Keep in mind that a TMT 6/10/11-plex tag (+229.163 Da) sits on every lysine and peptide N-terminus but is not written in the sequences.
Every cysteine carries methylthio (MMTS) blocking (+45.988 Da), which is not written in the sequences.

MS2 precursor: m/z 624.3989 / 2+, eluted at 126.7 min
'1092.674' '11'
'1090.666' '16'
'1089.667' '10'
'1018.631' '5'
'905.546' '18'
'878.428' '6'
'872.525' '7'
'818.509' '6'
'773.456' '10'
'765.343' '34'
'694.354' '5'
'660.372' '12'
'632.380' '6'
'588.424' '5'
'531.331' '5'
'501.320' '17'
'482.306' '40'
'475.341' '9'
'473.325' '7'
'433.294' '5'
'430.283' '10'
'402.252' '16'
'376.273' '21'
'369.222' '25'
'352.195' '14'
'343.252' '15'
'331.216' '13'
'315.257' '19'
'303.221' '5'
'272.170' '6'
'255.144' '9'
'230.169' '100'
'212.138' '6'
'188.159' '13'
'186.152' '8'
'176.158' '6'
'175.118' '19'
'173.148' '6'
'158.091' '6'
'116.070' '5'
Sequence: ISTELVK - very high
Elemental formula: C51[13C]8H104N10[15N]2O16 | Calculated mass: 1246.7902 Da | From protein: Glutathione S-transferase kappa 1 (Gstk1, P24473) | Protein positions: 159-165 | Organism: Rattus norvegicus | Observed mass: 1246.783 Da | Residues whose order the peaks leave open: none
Ion assignments: 230.169 is whole tag, 315.257 is a(1), 343.252 is b(1), 376.273 is y(1), 430.283 is b(2), 475.341 is y(2), 531.331 is b(3), 588.424 is y(3), 632.380 is a(4), 660.372 is b(4), 773.456 is b(5), 818.509 is y(5), 872.525 is b(6), 905.546 is y(6)
Further peaks fit a co-eluting peptide: TAVCDIPPR (2+, m/z 623.82): 175.118 is y(1), 272.170 is y(2), 369.222 is y(3), 402.252 is b(2), 482.306 is y(4), 501.320 is b(3), 765.343 is b(5), 878.428 is b(6)

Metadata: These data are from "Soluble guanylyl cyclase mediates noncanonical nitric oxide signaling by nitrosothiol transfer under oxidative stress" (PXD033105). Organisms in this study: Mus musculus and Rattus norvegicus. For digestion, trypsin was used. Mass spectrometer: Q Exactive HF.